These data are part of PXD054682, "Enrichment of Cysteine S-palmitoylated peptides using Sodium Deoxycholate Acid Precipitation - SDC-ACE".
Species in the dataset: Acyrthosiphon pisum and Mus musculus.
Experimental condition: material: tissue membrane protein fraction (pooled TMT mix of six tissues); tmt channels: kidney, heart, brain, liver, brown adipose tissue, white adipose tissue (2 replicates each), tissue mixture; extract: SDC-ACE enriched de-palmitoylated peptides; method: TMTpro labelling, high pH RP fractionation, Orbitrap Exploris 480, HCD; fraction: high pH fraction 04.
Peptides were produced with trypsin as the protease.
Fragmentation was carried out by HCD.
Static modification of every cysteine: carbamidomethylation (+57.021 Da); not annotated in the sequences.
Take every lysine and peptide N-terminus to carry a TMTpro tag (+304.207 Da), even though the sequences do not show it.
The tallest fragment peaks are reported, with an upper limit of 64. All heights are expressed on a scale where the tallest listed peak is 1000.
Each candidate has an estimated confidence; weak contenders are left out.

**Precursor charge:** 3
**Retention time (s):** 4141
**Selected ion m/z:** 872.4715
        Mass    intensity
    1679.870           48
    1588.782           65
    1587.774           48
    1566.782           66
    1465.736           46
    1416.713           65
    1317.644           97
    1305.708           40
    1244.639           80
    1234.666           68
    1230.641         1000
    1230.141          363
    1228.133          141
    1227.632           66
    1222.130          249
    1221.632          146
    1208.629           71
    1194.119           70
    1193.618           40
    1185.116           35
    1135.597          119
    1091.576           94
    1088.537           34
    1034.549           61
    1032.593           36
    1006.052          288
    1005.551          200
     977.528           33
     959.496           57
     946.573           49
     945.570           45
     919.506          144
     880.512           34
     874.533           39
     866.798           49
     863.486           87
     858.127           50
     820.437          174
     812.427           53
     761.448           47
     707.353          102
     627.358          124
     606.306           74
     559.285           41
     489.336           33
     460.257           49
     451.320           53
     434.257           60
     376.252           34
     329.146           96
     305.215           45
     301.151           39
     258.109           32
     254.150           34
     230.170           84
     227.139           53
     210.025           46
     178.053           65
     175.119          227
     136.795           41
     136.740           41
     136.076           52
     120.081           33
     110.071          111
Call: EGDTLVLTCAVTGNPRPNQIR
Confidence in the match: 90%
Other candidates: none in contention
Elemental formula: C104[13C]7H188N32[15N]2O36S
Explained intensity: 37%
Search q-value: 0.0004
From protein: Cell adhesion molecule 4 (Cadm4, Q8R464)
Protein positions: 237-257
Protein's organism: Mus musculus
Measured neutral mass: 2614.393 Da
Assignments:
175.119: y1
305.215: intact tag
434.257: b1
606.306: b3
627.358: y5
707.353: b4
820.437: b5
863.486: y7-NH3
866.798: p-NH3^3
880.512: y7
919.506: b6
977.528: y8-NH3
1005.551: y18^2
1006.052: y18^2 13C
1032.593: b7
1034.549: y9-NH3
1091.576: y20^2
1135.597: y10-NH3
1234.666: y11-NH3
1305.708: y12-NH3
1465.736: y13-NH3
1566.782: y14-NH3
1679.870: y15-NH3